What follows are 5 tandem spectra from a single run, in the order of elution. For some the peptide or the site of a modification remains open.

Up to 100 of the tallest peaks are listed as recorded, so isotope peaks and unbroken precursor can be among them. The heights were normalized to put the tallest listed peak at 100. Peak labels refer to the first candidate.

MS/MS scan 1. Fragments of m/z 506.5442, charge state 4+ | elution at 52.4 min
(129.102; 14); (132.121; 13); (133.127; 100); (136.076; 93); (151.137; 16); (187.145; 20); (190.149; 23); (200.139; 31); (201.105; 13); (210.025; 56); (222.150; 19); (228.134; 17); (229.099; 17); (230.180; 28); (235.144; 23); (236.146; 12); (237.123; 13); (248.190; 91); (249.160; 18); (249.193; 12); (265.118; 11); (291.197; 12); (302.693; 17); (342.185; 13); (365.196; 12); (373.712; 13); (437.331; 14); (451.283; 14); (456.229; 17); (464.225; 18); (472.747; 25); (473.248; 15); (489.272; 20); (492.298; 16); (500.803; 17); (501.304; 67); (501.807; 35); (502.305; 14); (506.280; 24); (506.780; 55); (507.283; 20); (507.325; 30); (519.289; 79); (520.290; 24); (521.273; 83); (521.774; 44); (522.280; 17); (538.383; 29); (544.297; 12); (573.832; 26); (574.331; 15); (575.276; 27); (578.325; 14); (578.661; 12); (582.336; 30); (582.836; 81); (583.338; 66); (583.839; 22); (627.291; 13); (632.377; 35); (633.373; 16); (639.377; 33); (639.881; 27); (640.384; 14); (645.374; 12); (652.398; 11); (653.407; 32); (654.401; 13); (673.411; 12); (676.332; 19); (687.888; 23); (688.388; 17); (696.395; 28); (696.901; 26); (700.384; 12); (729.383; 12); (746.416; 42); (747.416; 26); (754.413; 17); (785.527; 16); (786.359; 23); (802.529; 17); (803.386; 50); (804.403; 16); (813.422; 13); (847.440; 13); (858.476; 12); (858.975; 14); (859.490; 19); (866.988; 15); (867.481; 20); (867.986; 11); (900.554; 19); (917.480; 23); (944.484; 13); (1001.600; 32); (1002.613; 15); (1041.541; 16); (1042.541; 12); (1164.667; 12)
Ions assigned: 133.13: y1-H2O | 136.08: immonium Y | 151.14: y1 | 190.15: internal-GK[Label:2H(4)] | 200.14: internal-IN-CO | 201.11: internal-PM-CO | 228.13: internal-IN | 229.10: internal-PM | 230.18: y2-H2O | 237.12: internal-YT-CO | 248.19: y2 | 249.19: y2 isotope | 265.12: internal-YT | 291.20: b3 | 342.19: internal-PMI | 365.20: b7-NH3²⁺ | 373.71: b7²⁺ | 437.33: y4 | 456.23: internal-PMIN | 492.30: y9-H2O²⁺ | 501.30: y9²⁺ | 501.81: y9²⁺ isotope | 502.31: y9²⁺ 2nd isotope | 519.29: b5 | 520.29: b5 isotope | 538.38: y5 | 573.83: y10-H2O²⁺ | 574.33: y10-H2O²⁺ isotope | 578.33: y15³⁺ | 578.66: y15³⁺ isotope | 582.84: y10²⁺ | 583.34: y10²⁺ isotope | 583.84: y10²⁺ 2nd isotope | 632.38: b6 | 639.38: y11²⁺ | 639.88: y11²⁺ isotope | 640.38: y11²⁺ 2nd isotope | 653.41: y6 | 687.89: y12-NH3²⁺ | 688.39: y12-NH3²⁺ isotope | 696.40: y12²⁺ | 696.90: y12²⁺ isotope | 729.38: b7-NH3 | 746.42: b7 | 747.42: b7 isotope | 785.53: y7 | 813.42: b15-H2O²⁺ | 858.48: y15-NH3²⁺ | 858.98: y15-NH3²⁺ isotope | 866.99: y15²⁺ | 900.55: y8 | 1001.60: y9 | 1164.67: y10
Leading candidate: TGK[Label:2H(4)]PMINLYTDK[Label:2H(4)]DTGK[Label:2H(4)]PK[Label:2H(4)] 0.99
Bond coverage: 13 of 17; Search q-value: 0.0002; Protein match: TATA-binding protein-associated factor 2N (TAF15, Q92804); Protein positions: 266-283; Order taken from the database: T1-K3, P4-M5, G15-K16

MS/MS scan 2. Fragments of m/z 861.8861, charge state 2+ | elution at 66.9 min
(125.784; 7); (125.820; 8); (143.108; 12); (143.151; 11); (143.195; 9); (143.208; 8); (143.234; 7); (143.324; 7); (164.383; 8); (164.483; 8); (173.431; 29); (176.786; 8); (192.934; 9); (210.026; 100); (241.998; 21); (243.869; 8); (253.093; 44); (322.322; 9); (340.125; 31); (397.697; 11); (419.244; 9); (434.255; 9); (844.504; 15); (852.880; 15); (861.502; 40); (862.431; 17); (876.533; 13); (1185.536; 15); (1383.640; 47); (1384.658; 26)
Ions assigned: 253.09: b2 | 340.13: b3 | 852.88: p-H2O²⁺ | 1185.54: y10 | 1383.64: y12
Leading candidate: DHSPTPSVFNSDEER[Label:13C(6)] 0.60

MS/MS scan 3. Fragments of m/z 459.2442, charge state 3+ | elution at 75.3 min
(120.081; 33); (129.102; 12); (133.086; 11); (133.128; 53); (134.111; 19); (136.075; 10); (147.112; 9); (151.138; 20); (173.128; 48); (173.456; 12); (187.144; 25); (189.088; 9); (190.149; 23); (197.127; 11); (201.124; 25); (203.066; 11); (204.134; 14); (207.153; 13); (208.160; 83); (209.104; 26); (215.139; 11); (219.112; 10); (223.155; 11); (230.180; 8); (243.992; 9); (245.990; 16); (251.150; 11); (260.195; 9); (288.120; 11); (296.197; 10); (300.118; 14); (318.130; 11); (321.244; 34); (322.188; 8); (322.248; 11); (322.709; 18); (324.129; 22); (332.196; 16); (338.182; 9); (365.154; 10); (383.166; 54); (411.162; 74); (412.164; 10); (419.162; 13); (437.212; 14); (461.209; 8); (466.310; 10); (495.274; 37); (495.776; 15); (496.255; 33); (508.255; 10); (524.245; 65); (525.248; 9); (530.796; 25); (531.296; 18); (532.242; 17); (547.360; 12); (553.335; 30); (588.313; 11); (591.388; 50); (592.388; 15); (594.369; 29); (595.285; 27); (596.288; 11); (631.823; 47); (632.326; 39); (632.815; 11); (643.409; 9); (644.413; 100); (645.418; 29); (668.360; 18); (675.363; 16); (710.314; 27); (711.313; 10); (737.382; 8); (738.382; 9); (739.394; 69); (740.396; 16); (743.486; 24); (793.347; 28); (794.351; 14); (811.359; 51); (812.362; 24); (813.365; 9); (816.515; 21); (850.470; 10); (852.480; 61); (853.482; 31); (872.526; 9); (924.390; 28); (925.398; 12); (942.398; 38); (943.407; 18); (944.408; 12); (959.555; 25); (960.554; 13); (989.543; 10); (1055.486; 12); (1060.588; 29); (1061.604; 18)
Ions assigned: 133.13: y1-H2O | 134.11: y1-NH3 | 151.14: y1 | 173.13: a2 | 190.15: y2-H2O | 201.12: b2 | 208.16: y2 | 288.12: internal-ADT | 321.24: y3 | 322.19: internal-AHL | 322.25: y3 isotope | 324.13: internal-DAH | 411.16: internal-SDAH | 412.16: internal-SDAH isotope | 419.16: internal-ADTM | 461.21: internal-DTMI | 495.27: y9²⁺ | 495.78: y9²⁺ isotope | 496.26: a5 | 524.25: b5 | 525.25: b5 isotope | 530.80: y10²⁺ | 531.30: y10²⁺ isotope | 553.34: y5 | 588.31: y11²⁺ | 631.82: y12²⁺ | 632.33: y12²⁺ isotope | 668.36: y6 | 739.39: y7 | 740.40: y7 isotope | 852.48: y8 | 853.48: y8 isotope | 989.54: y9 | 1055.49: b10 | 1060.59: y10
Leading candidate: ISDAHLADTMIGK[Label:2H(4)] 0.99
Bond coverage: 11 of 12; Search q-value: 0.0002; Protein match: Spindlin-1 (SPIN1, Q9Y657); Protein positions: 123-135; Order taken from the database: T9-M10

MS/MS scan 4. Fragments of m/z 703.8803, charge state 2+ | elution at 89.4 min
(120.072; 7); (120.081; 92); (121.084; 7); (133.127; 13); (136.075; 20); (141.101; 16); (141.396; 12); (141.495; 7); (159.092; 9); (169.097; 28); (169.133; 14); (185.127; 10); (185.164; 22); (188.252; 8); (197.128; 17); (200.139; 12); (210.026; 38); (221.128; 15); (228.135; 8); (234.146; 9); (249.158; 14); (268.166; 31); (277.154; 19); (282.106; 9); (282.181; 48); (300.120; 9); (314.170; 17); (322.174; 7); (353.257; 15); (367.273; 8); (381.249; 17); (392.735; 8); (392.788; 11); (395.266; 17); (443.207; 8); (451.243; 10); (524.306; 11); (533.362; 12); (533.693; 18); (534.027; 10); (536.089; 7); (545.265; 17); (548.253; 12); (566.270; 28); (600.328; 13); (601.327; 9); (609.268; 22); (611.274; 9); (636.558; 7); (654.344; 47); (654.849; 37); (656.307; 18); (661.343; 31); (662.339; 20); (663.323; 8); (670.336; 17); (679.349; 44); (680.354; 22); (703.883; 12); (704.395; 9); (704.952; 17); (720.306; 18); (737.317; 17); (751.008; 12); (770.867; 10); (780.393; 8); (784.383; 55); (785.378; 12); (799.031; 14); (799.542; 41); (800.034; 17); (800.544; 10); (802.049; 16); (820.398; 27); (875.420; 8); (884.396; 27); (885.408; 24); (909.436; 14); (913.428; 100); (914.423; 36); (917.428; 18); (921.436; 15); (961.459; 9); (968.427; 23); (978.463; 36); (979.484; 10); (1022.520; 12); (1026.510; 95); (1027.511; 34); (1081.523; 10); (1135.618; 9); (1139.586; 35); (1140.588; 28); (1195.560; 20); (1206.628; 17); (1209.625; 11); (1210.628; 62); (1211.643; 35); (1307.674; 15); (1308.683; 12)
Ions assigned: 169.13: a2 | 185.13: y1 | 197.13: b2 | 268.17: b3 | 282.18: internal-PAL | 314.17: y2 | 353.26: a4 | 381.25: b4 | 395.27: internal-PALL | 443.21: y3 | 524.31: internal-PALLE | 654.34: y11²⁺ | 654.85: y11²⁺ isotope | 670.34: y5 | 703.88: p²⁺ | 784.38: y6 | 913.43: y7 | 1026.51: y8 | 1027.51: y8 isotope | 1139.59: y9 | 1140.59: y9 isotope | 1210.63: y10 | 1307.67: y11 | 1308.68: y11 isotope
Leading candidate: VPALLENQVEER[Label:13C(6)15N(4)] 0.99
Bond coverage: 10 of 11; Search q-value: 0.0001; Protein match: Serine/threonine-protein kinase RIO1 (RIOK1, Q9BRS2); Protein positions: 482-493; Order taken from the database: Q8-V9

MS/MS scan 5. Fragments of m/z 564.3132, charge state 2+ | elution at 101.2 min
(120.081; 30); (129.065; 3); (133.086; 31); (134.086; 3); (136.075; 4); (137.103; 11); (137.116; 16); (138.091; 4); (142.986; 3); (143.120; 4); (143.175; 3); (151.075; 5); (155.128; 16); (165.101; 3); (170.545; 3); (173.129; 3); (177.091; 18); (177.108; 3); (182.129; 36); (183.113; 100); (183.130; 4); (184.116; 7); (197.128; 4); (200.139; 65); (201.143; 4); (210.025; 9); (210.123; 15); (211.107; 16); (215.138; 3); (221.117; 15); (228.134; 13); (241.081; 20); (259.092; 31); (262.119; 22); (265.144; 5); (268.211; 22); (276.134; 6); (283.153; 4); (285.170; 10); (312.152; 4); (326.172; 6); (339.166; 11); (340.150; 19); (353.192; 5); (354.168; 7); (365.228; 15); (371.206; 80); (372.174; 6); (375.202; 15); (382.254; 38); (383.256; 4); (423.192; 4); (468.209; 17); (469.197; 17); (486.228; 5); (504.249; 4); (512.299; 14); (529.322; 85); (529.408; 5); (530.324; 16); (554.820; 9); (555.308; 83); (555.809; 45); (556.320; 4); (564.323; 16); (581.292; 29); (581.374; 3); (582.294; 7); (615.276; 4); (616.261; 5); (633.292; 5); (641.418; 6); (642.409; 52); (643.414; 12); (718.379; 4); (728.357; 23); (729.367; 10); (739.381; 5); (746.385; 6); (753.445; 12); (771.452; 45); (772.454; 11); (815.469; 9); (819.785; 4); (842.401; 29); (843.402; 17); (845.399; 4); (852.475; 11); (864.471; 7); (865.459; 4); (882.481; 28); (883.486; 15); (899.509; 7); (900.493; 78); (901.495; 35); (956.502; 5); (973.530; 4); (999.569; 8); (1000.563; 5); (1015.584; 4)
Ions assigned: 120.08: immonium F | 137.12: y1-H2O | 155.13: y1 | 200.14: a2 | 201.14: a2 isotope | 210.12: b2-H2O | 211.11: b2-NH3 | 228.13: b2 | 241.08: internal-EE-H2O | 259.09: internal-EE | 262.12: internal-FN | 268.21: y2 | 339.17: b3-H2O | 340.15: b3-NH3 | 365.23: y3-NH3 | 375.20: internal-IFN | 382.25: y3 | 383.26: y3 isotope | 468.21: b4-H2O | 469.20: b4-NH3 | 486.23: b4 | 504.25: internal-EIFN | 512.30: y4-NH3 | 529.32: y4 | 530.32: y4 isotope | 555.31: p-H2O²⁺ | 555.81: p-H2O²⁺ isotope | 581.29: b5-H2O | 582.29: b5-H2O isotope | 642.41: y5 | 643.41: y5 isotope | 718.38: a6 | 728.36: b6-H2O | 729.37: b6-H2O isotope | 746.39: b6 | 753.45: y6-H2O | 771.45: y6 | 772.45: y6 isotope | 842.40: b7-H2O | 843.40: b7-H2O isotope | 882.48: y7-H2O | 883.49: y7-H2O isotope | 900.49: y7 | 901.50: y7 isotope | 999.57: y8
Leading candidate: QVEEIFNLK[Label:13C(6)15N(2)] 0.99
Bond coverage: 8 of 8; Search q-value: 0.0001; Protein match: General transcription factor II-I (GTF2I, P78347); Protein positions: 574-582; Order taken from the database: none

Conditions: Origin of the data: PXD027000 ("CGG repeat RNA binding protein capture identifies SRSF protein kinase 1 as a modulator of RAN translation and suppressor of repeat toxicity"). Source species: Homo sapiens. Sample details: strain: HEK293T; material: cells; extract: FLAG pull-down of PP7-tagged RNA. Proteins were proteolysed with trypsin. Run on Orbitrap Fusion, fragmented with HCD.